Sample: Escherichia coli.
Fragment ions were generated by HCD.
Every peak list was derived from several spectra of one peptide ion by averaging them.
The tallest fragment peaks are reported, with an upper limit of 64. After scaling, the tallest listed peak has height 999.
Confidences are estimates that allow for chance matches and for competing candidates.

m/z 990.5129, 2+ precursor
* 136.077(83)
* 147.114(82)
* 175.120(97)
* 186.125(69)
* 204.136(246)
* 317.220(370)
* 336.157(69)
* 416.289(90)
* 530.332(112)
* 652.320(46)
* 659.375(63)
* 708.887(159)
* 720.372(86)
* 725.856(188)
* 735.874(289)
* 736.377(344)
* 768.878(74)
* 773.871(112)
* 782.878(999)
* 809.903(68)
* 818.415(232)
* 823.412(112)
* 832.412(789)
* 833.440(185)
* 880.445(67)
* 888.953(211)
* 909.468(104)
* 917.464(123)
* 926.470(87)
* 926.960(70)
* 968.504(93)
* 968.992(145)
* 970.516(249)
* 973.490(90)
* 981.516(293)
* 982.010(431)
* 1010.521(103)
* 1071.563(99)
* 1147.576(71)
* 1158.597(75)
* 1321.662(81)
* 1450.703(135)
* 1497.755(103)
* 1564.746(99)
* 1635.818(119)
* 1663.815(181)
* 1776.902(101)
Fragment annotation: 147.114 y1 +K, 204.136 y2 +G, 317.220 y3 +L, 416.289 y4 +V, 530.332 y5 +N, 659.375 y6 +E, 909.468 y8 +SY, 1010.521 y9 +T, 1147.576 y10 +H, 708.887 y12 2+ +RI, 336.157 b3 +TAY, 720.372 b6 +IDR, 970.516 b8 +IH, 1071.563 b9 +T, 1158.597 b10 +S, 1321.662 b11 +Y, 1450.703 b12 +E, 725.856 b12 2+, 1564.746 b13 +N, 782.878 b13 2+, 1663.815 b14 +V, 832.412 b14 2+, 1776.902 b15 +L, 888.953 b15 2+, 917.464 b16 2+ +G, 186.125 y2-H2O, 773.871 b13-H2O 2+, 823.412 b14-H2O 2+, 880.445 b15-NH3 2+, 1635.818 a14, 981.516 precursor-H2O 2+, 982.010 precursor-NH3 2+, 136.077 immonium Y
Likeliest peptide: TAYIDRIHTSYENVLGK (very strong, 99%)
Modifications: none; Molecular formula: C88H138N24O28; Theoretical neutral mass: 1979.0112 Da; Intensity explained: 76%; Protein's organism: Escherichia coli; Residues the ladder does not order: T1-Y3, I4-D5